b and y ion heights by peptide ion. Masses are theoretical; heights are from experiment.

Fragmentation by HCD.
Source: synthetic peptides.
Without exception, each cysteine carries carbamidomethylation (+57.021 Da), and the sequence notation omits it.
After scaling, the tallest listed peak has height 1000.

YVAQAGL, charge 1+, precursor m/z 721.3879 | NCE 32
263.139 | 1000 b2
334.176 | 450 b3
462.235 | 250 b4
533.272 | 230 b5
189.123 | 210 y2
260.160 | 160 y3
388.219 | 140 y4
459.256 | 120 y5
132.102 | 110 y1

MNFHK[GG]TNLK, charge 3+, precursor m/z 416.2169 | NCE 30
427.746 | 1000 y6(2+)
558.301 | 880 y8(2+)
147.113 | 750 y1
501.280 | 640 y7(2+)
717.425 | 620 y5
475.287 | 450 y4
854.484 | 350 y6
260.197 | 290 y2
246.091 | 180 b2
374.240 | 170 y3

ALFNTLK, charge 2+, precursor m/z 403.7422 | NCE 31
622.356 | 1000 y5
475.287 | 230 y4
185.128 | 210 b2
361.245 | 210 y3
260.197 | 180 y2
147.113 | 160 y1
735.440 | 90 y6
368.224 | 10 y6(2+)

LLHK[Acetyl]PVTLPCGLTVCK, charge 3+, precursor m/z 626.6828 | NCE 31
467.728 | 1000 y8(2+)
934.448 | 990 y8
534.340 | 380 b4
837.396 | 300 y7
677.365 | 290 y6
831.509 | 220 b7
944.593 | 220 b8
307.143 | 200 y2
730.461 | 140 b6
416.258 | 130 b7(2+)
507.260 | 130 y4
406.212 | 80 y3
364.234 | 70 b3
147.113 | 60 y1
365.734 | 50 b6(2+)
472.800 | 50 b8(2+)
620.344 | 50 y5
524.270 | 40 y9(2+)
1047.533 | 40 y9
316.200 | 20 b5(2+)
419.202 | 20 y7(2+)
227.175 | 10 b2
631.393 | 10 b5

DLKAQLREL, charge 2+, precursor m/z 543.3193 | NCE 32
729.425 | 1000 y6
429.264 | 670 y7(2+)
658.388 | 310 y5
485.806 | 240 y8(2+)
857.520 | 240 y7
530.330 | 120 y4
428.250 | 90 b4
417.246 | 70 y3
229.118 | 40 b2
477.772 | 30 b8(2+)
357.213 | 20 b3
413.251 | 20 b7(2+)
556.309 | 20 b5

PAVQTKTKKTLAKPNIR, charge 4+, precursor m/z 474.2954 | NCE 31
499.299 | 1000 y4
599.707 | 816 y16(3+)
576.028 | 631 y15(3+)
250.153 | 368 y4(2+)
169.097 | 342 b2
465.961 | 290 b13(3+)
698.431 | 211 y6
456.785 | 184 y8(2+)
520.832 | 184 y9(2+)
635.404 | 184 y11(2+)
175.119 | 158 y1
749.975 | 158 y13(2+)
543.005 | 132 y14(3+)
699.451 | 132 y12(2+)
268.166 | 105 b3
466.637 | 105 y12(3+)
627.394 | 105 y5
634.390 | 105 b12(2+)
396.224 | 79 b4
402.246 | 79 y3
584.880 | 79 y10(2+)
814.004 | 79 y14(2+)
288.203 | 53 y2
314.200 | 53 y5(2+)
406.261 | 53 y7(2+)
423.938 | 53 y11(3+)
491.806 | 53 b9(2+)
912.562 | 53 y8
349.719 | 26 y6(2+)
363.711 | 26 b7(2+)
390.256 | 26 y10(3+)
427.758 | 26 b8(2+)
497.272 | 26 b5
598.872 | 26 b11(2+)
811.515 | 26 y7

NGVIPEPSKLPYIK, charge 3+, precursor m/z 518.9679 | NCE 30
586.340 | 1000 y10(2+)
642.882 | 590 y11(2+)
945.577 | 580 y8
473.292 | 550 y8(2+)
271.140 | 310 b3
172.072 | 230 b2
520.313 | 170 y4
147.113 | 120 y1
1171.672 | 120 y10
633.397 | 70 y5
720.927 | 70 y13(2+)
136.074 | 60 Y immonium
260.197 | 60 y2
848.524 | 60 y7
692.416 | 50 y12(2+)
384.224 | 40 b4
537.813 | 40 y9(2+)
1074.619 | 40 y9
648.353 | 20 b12(2+)
761.492 | 20 y6
423.260 | 10 y3

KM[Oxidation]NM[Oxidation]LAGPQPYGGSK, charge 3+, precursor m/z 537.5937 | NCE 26
608.304 | 1000 y6
537.783 | 850 y11(2+)
417.211 | 350 y8(2+)
778.359 | 350 b7
890.437 | 290 y9
721.337 | 280 b6
445.722 | 170 y9(2+)
650.300 | 160 b5
537.216 | 140 b4
833.415 | 130 y8
304.656 | 100 y6(2+)
269.112 | 80 b4(2+)
325.654 | 70 b5(2+)
348.188 | 60 y4
389.683 | 60 b7(2+)
961.474 | 60 y10
361.172 | 50 b6(2+)
502.239 | 50 b9(2+)
736.362 | 50 y7
390.181 | 40 b3
511.251 | 40 y5
1003.470 | 40 b9
438.209 | 30 b8(2+)
481.241 | 20 y10(2+)

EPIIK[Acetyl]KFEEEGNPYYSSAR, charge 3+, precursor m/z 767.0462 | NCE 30
843.400 | 1000 y7
422.203 | 550 y7(2+)
583.283 | 530 y5
746.347 | 260 y6
420.220 | 200 y4
1014.464 | 150 y9
923.934 | 80 y15(2+)
838.881 | 70 y14(2+)
957.442 | 70 y8
980.476 | 70 y16(2+)
1143.506 | 60 y10
175.119 | 50 y1
333.188 | 40 y3
227.103 | 30 b2
1272.549 | 30 y11
340.187 | 20 b3
453.271 | 10 b4
479.225 | 10 y8(2+)
1037.018 | 10 y17(2+)
1342.689 | 10 b11
1548.660 | 10 y13

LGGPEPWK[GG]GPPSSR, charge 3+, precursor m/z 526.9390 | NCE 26
600.310 | 1000 y6
563.294 | 970 y9(2+)
733.363 | 850 y13(2+)
543.289 | 520 y5
446.236 | 420 y4
272.148 | 370 y5(2+)
704.852 | 360 y12(2+)
454.230 | 320 b5
421.728 | 290 y7(2+)
676.341 | 280 y11(2+)
737.362 | 150 b7
171.113 | 140 b2
490.253 | 120 b8(2+)
1036.521 | 100 b9
518.764 | 90 b9(2+)
842.448 | 80 y7
1125.580 | 80 y9
228.134 | 70 b3
300.659 | 70 y6(2+)
979.500 | 70 b8
514.767 | 50 y8(2+)
567.291 | 50 b10(2+)
349.183 | 40 y3
551.282 | 40 b6
627.815 | 30 y10(2+)
175.119 | 20 y1
1028.527 | 20 y8
262.151 | 10 y2
325.187 | 10 b4

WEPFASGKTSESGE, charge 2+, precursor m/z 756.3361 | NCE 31
598.775 | 1000 y12(2+)
1196.543 | 700 y12
952.422 | 620 y10
316.129 | 390 b2
881.385 | 380 y9
1099.490 | 260 y11
794.353 | 200 y8
148.060 | 100 y1
292.114 | 100 y3
205.082 | 90 y2
737.331 | 50 y7
560.250 | 40 b4
413.182 | 30 b3
609.236 | 30 y6
631.287 | 30 b5
421.157 | 20 y4
508.189 | 20 y5
550.249 | 20 y11(2+)
1307.590 | 20 b12
1325.586 | 20 y13